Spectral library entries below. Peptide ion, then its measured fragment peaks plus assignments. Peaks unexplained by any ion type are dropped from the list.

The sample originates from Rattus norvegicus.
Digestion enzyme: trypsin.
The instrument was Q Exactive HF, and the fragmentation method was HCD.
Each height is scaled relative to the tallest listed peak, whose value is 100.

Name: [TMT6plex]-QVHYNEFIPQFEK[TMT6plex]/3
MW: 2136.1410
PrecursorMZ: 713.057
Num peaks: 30
110.072 9 immonium H
120.081 5 immonium F
136.076 7 immonium Y
198.124 5 internal PQ-CO
226.119 19 internal PQ
230.171 10 tag ion
297.682 9 b3++
358.228 6 b1
376.276 18 y1
379.215 4 b4++
391.161 6 internal NEF
407.157 4 internal YNE
430.741 5 y5-NH3++
436.236 21 b5++
439.254 20 y5++
457.299 10 b2
500.757 73 b6++
505.319 18 y2
565.778 5 b7-NH3++
574.291 36 b7++
594.357 22 b3
652.389 34 y3
757.421 10 b4
763.420 5 y4-NH3
780.450 8 y4
877.500 100 y5
990.576 3 y6
1000.506 12 b6
1147.572 13 b7
1260.660 9 b8
Reliability: 0.99